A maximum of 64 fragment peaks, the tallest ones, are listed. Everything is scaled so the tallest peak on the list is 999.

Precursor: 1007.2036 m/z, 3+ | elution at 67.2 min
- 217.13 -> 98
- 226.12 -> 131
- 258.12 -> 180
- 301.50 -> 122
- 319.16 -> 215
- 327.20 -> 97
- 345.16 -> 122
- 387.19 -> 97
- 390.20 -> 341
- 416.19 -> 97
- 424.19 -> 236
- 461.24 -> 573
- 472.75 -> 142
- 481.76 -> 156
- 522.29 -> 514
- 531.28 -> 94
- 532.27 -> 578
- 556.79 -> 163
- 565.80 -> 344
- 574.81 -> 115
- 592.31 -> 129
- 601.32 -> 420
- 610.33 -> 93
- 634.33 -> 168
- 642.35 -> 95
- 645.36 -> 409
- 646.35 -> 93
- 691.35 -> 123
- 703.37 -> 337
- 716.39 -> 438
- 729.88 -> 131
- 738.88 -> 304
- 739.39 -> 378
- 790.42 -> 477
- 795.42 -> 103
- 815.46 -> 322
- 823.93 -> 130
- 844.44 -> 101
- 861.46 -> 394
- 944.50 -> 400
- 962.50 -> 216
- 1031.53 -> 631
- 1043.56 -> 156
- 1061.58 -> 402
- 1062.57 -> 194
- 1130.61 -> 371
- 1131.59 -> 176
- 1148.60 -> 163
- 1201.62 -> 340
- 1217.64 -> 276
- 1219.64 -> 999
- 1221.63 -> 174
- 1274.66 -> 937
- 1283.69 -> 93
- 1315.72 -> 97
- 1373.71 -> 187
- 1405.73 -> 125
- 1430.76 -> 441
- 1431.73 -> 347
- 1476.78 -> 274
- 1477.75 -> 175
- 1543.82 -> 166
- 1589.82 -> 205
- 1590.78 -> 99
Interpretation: HGTQPLGVATVSAWALGVGSVSEVALAAADGK (0.99)
Chemical formula: C133H215N37O43; Error: +3.8 ppm; Intensity explained: 90%; Precursor neutral mass: 3018.589 Da; Order not fixed by the main ion series: H1-Q4, P5-L6, D30-K32
Explained peaks:
mz,ion
319.16,y(3)
390.20,y(4)
461.24,y(5)
532.27,y(6)
645.36,y(7)
716.39,y(8)
815.46,y(9)
944.50,y(10)
472.75,y(10) 2+
1031.53,y(11)
1130.61,y(12)
565.80,y(12) 2+
1217.64,y(13)
1274.66,y(14)
1373.71,y(15)
1430.76,y(16)
1543.82,y(17)
424.19,b(4)
634.33,b(6)
691.35,b(7)
790.42,b(8)
861.46,b(9)
962.50,b(10)
481.76,b(10) 2+
1061.58,b(11)
531.28,b(11) 2+
1148.60,b(12)
574.81,b(12) 2+
1219.64,b(13)
610.33,b(13) 2+
1405.73,b(14)
703.37,b(14) 2+
1476.78,b(15)
738.88,b(15) 2+
1589.82,b(16)
795.42,b(16) 2+
823.93,b(17) 2+
1315.72,b(28) 2+
258.12,y(6)-NH3 2+
556.79,y(12)-H2O 2+
844.44,b(9)-NH3
1043.56,b(11)-H2O
522.29,b(11)-H2O 2+
1131.59,b(12)-NH3
1201.62,b(13)-H2O
601.32,b(13)-H2O 2+
729.88,b(15)-H2O 2+
226.12,internal-QP
327.20,internal-LGVG
345.16,internal-SAW
387.19,internal-SEVA
416.19,internal-SAWA
739.39,b(15) 2+ 13C

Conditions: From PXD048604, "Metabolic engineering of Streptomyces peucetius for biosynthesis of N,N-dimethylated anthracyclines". Organism of origin: Streptomyces peucetius subsp. caesius. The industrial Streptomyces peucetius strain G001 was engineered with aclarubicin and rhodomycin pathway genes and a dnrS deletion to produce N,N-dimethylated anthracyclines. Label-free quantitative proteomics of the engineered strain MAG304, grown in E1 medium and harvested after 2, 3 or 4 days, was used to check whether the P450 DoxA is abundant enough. The digesting enzyme was trypsin. Instrument used: Q Exactive HF. Fragmentation used: HCD.